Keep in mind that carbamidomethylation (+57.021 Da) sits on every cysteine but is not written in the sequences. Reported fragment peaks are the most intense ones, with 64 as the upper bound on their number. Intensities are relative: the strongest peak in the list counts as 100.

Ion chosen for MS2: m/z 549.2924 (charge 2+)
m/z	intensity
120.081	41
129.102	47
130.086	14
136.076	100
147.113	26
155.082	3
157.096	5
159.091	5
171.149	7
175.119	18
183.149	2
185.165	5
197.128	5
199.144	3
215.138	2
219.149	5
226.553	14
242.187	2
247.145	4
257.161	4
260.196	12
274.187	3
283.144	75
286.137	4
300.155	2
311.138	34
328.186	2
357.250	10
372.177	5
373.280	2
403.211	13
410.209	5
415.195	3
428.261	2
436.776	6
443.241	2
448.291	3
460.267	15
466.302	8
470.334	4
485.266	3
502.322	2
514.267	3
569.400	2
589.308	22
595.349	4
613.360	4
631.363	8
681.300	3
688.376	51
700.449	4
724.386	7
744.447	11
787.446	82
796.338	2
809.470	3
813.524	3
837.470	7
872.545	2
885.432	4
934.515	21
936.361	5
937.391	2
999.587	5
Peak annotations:
175.119: y1
274.187: y2
460.267: y3
589.308: y4
688.376: y5
787.446: y6
934.515: y7
311.138: b2
410.209: b3
257.161: y2-NH3
443.241: y3-NH3
283.144: a2
171.149: VV-CO internal
199.144: VV internal
219.149: FV-CO internal
247.145: FV internal
328.186: VVE internal
415.195: VEW internal
514.267: VVEW internal
120.081: immonium F
136.076: immonium Y
159.091: immonium W
Call: YFVVEWVR
Assignment confidence: secure, 99%
Modifications: none | Formula: C55H76N12O12 | Calculated mass: 1096.5706 Da | Precursor mass error: -0.3 ppm | Backbone bonds with an ion: 7 of 7 | Protein's organism: Fervidobacterium pennivorans | Neutral mass: 1096.570 Da | Residues the ladder does not order: none

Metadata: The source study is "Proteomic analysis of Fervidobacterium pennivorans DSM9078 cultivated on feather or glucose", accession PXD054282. The analysed material came from Fervidobacterium pennivorans DSM 9078. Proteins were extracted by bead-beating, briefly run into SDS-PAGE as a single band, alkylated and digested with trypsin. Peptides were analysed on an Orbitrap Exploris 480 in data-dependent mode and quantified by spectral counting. Recorded for this sample: strain: DSM 9078; genome: CP003260. Proteins were subjected to digestion with trypsin. Mass spectrometer: Orbitrap Exploris 480.